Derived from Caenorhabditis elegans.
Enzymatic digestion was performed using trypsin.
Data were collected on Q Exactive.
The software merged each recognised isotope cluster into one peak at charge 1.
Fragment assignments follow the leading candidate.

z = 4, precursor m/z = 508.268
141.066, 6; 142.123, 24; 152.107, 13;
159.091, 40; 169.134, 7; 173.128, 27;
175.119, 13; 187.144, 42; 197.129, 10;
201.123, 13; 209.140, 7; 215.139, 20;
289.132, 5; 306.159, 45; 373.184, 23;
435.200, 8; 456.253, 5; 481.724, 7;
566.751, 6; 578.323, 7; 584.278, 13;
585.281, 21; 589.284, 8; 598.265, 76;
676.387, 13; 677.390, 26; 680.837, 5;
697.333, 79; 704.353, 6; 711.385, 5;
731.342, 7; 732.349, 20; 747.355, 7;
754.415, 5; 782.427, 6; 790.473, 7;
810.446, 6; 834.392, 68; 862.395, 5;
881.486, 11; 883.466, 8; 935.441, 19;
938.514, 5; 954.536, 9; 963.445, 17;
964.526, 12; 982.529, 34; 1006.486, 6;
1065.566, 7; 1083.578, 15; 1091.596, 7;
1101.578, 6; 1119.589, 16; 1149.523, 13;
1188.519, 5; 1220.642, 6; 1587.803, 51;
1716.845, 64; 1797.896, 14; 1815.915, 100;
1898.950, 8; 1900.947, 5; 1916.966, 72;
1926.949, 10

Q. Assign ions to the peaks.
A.
ion	m/z
y1+	175.119
y2+	306.159
y3+	435.200
y4+	598.265
y5+	697.333
y6+	834.392
y7+	935.441
y12++	680.837
y14+	1587.803
y15+	1716.845
y16+	1815.915
y17+	1916.966
b2+	215.139
y2-NH3+	289.132
y16-H2O+	1797.896
y17-H2O+	1898.950
b2-H2O+	197.129
a2+	187.144
internal TV-CO	173.128
internal TV	201.123
internal VEAR	456.253

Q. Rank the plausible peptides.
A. LTVEARPSVAATHVYEMR, probability 0.99

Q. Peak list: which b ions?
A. b2.

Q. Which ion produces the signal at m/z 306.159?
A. The peak at m/z 306.159 is y2+: the last 2 residues (MR), charge 1+.